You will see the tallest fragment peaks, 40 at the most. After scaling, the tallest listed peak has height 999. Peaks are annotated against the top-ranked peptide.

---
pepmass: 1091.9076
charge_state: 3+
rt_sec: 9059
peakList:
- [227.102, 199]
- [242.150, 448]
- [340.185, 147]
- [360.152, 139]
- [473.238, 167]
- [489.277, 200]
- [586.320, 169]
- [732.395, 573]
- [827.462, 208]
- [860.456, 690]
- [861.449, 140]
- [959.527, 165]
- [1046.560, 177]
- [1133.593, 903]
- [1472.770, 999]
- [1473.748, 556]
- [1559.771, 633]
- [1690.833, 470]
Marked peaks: internal PE at 227.102, b2 at 242.150, internal PEI at 340.185, internal PDF at 360.152, internal PDFL at 473.238, y4 at 489.277, internal PDFLI at 586.320, y7 at 732.395, b7 at 827.462, y8 at 860.456, y9 at 959.527, y10 at 1046.560, y11 at 1133.593, y14 at 1472.770, y16 at 1690.833
Candidate: IQPDFLIIDSIQTVMSPEISSVQGSVSQVR (prob. 0.90)
Mass error: +1.4 ppm; Cleavages seen: 10 of 29; Protein match: DNA repair protein RadA (radA, A0AAX1K1T7); Species: Streptococcus mutans; Observed mass: 3272.701 Da

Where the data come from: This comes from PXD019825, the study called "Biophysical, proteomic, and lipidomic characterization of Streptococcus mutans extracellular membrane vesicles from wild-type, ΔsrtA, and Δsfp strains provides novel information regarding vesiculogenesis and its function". The biological source of the sample is Streptococcus mutans serotype C. Experimental condition: material: cytoplasmic membrane; medium: Terleckyj defined medium; genotype: srtA deletion. For digestion, trypsin was used. Instrument = Q Exactive HF.